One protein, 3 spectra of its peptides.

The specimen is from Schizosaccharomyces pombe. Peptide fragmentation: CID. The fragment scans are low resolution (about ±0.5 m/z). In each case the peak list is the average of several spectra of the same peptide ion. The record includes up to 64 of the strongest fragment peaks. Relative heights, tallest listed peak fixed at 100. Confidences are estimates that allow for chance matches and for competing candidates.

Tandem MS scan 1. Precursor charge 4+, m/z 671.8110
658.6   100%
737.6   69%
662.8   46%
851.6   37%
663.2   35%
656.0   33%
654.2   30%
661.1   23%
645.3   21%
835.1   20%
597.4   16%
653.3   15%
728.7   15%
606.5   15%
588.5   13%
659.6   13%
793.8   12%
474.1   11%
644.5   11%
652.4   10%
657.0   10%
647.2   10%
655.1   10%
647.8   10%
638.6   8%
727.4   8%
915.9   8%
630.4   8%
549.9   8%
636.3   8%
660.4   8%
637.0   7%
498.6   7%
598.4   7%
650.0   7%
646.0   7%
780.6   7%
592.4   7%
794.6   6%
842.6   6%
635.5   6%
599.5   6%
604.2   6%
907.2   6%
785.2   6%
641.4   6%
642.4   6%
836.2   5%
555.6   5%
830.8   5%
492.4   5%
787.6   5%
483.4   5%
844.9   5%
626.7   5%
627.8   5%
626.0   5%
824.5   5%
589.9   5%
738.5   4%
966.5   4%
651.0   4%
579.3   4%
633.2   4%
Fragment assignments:
597.4 b11-H2O++
606.5 b11++
652.4 b6
656.0 y11++
737.6 y12++
793.8 y13++
851.6 y14++
Sequence: ENHISATTEDLYNSLHGTYNNYK, probability 99%

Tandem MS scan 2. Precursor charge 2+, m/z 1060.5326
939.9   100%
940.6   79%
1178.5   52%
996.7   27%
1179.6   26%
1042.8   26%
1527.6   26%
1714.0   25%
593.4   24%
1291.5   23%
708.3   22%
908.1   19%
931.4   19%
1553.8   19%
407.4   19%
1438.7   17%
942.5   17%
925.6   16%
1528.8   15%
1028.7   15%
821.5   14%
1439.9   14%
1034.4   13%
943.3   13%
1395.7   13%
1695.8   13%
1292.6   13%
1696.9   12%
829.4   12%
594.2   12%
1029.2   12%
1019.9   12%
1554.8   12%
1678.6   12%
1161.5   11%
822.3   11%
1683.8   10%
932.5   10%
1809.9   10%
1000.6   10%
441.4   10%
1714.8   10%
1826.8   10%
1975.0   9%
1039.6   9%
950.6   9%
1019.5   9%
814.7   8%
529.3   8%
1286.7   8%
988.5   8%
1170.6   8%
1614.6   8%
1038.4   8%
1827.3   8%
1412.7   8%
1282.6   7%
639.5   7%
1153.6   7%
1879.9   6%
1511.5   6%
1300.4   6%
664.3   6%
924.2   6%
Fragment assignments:
407.4 y3
593.4 y5
664.3 b7-H2O
708.3 y6
821.5 y7
829.4 b8
939.9 y16++
942.5 b9
950.6 y8
996.7 y17++
1038.4 b10-H2O
1039.6 b10-NH3
1153.6 b11-NH3
1161.5 y10-NH3
1170.6 b11
1178.5 y10
1179.6 y10 iso1
1282.6 b12-NH3
1291.5 y11
1292.6 y11 iso1
1395.7 b13-NH3
1412.7 b13
1438.7 y12
1527.6 b14
1553.8 y13
1554.8 y13 iso1
1614.6 b15
1695.8 b16-H2O
1714.0 b16
1714.8 b16 iso1
1809.9 b17-NH3
1826.8 b17
1975.0 y17-NH3
Sequence: GALPVEDFINNELDSVIM[Oxidation]K, probability 99%

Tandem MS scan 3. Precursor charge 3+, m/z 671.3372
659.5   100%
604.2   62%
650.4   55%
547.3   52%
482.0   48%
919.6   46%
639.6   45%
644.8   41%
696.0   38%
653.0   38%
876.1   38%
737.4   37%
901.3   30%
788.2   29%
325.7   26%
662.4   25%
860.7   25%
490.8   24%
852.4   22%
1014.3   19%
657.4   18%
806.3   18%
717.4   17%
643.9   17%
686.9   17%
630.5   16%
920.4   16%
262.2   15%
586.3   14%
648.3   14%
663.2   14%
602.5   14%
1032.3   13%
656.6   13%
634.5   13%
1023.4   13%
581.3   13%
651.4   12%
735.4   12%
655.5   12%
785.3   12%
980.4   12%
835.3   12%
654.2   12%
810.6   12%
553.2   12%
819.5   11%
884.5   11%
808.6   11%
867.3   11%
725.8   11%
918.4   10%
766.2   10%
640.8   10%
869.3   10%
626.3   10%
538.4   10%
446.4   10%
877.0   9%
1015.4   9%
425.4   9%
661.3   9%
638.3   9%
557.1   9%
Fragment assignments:
262.2 y2
425.4 y3
482.0 y4 or y9-H2O++
490.8 y9++
547.3 y10++
553.2 y5
604.2 y11++ or b5-H2O
638.3 b11++
639.6 y12++
650.4 y6
651.4 y6 iso1
696.0 y13++
717.4 b6-H2O
735.4 b6
737.4 y7
766.2 b14++
806.3 b7
852.4 y8
860.7 y16++
876.1 b16++
919.6 b8 or b17++
980.4 y9
Sequence: EYESLIALLQDSPAGYSR, probability 99%

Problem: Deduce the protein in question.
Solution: NURS complex subunit pir2 (pir2, O94326).

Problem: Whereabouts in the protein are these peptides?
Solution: ENHISATTEDLYNSLHGTYNNYK (91-113), EYESLIALLQDSPAGYSR (394-411), GALPVEDFINNELDSVIMK (450-468).

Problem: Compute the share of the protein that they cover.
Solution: A total of 60 of 609 residues (10%).